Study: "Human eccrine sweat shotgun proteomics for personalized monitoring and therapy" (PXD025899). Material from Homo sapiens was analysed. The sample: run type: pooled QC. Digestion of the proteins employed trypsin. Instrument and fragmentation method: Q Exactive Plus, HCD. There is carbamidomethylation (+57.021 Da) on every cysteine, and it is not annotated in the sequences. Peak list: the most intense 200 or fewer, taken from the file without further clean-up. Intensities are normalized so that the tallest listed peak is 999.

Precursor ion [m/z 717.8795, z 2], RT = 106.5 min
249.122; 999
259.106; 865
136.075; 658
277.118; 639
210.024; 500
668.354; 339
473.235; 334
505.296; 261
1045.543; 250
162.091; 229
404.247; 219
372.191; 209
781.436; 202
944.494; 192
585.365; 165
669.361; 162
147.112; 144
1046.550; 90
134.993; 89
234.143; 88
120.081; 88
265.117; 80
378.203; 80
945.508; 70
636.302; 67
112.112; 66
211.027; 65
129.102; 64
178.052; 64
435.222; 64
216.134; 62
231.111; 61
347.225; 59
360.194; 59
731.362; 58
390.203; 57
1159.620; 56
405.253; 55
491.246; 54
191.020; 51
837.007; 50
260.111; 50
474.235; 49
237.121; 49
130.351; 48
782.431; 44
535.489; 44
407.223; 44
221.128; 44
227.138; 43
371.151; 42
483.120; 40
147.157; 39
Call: [Delta:H(2)C(2)]-YSLTYIYTGLSK, probability 0.90
Mods: an acetaldehyde adduct on the N-terminus | Intensity explained: 78% | Bonds covered: 10 of 11 | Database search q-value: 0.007 | Taxon: Homo sapiens | Neutral mass: 1433.744 Da
Assignments: 147.112 y1, 234.143 y2, 347.225 y3, 404.247 y4, 505.296 y5, 668.354 y6, 781.436 y7, 944.494 y8, 1045.543 y9, 277.118 b2, 390.203 b3, 491.246 b4, 129.102 y1-H2O, 216.134 y2-H2O, 259.106 b2-H2O, 372.191 b3-H2O, 473.235 b4-H2O, 636.302 b5-H2O, 162.091 a1, 249.122 a2, 237.121 int(TY-CO), 265.117 int(TY), 435.222 int(IYTG), 136.075 Y immonium, 260.111 b2-H2O M+1, 405.253 y4 M+1, 474.235 b4-H2O M+1, 669.361 y6 M+1, 1046.550 y9 M+1